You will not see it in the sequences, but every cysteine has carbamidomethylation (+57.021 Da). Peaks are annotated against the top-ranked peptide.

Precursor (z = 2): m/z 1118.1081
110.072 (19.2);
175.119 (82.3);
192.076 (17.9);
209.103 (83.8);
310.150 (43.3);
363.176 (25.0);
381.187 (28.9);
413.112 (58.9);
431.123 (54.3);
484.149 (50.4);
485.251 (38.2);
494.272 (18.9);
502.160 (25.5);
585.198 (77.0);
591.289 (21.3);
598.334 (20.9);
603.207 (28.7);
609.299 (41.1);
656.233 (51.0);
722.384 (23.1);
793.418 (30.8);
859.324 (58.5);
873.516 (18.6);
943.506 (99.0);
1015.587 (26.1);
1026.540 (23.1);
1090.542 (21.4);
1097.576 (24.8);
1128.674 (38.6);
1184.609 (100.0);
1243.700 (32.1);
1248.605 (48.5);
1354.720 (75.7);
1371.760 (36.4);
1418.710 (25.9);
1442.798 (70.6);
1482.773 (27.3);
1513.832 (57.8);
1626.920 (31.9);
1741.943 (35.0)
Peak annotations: 175.119 [y1 +R]; 873.516 [y8]; 1015.587 [y10 +AA]; 1128.674 [y11 +L]; 1243.700 [y12 +D]; 1371.760 [y13 +Q]; 1442.798 [y14 +A]; 1513.832 [y15 +A]; 1626.920 [y16 +L]; 1741.943 [y17 +D]; 209.103 [b2 +AH]; 310.150 [b3 +T]; 381.187 [b4 +A]; 494.272 [b5 +L]; 609.299 [b6 +D]; 722.384 [b7 +L]; 793.418 [b8 +A]; 1354.720 [y13-NH3]; 363.176 [b4-H2O]; 591.289 [b6-H2O]; 110.072 [imm H]
Candidate sequences:
* AHTALDLAAQDLAAATAQTLLR, probability 99%
Chemical formula: C96H163N29O32
Theoretical neutral mass: 2234.2019 Da
Mass error: -0.1 ppm
Intensity explained: 50%
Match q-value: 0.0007
Precursor neutral mass: 2234.202 Da
Residues whose order the peaks leave open: A1-H2, A15-L21

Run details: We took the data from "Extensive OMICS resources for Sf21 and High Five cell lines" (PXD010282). Species listed for the study: Spodoptera frugiperda and Trichoplusia ni. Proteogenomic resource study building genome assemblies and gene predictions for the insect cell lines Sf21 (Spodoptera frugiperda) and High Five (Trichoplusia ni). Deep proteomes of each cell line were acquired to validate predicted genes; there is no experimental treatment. Sample details: strain: Sf21; material: cells; extract: tryptic peptides, high pH reversed-phase prefractionated; method: MaxQuant Andromeda peak list, HCD FTMS. Digest: trypsin. Note that fragments of known charge are reported as if singly charged.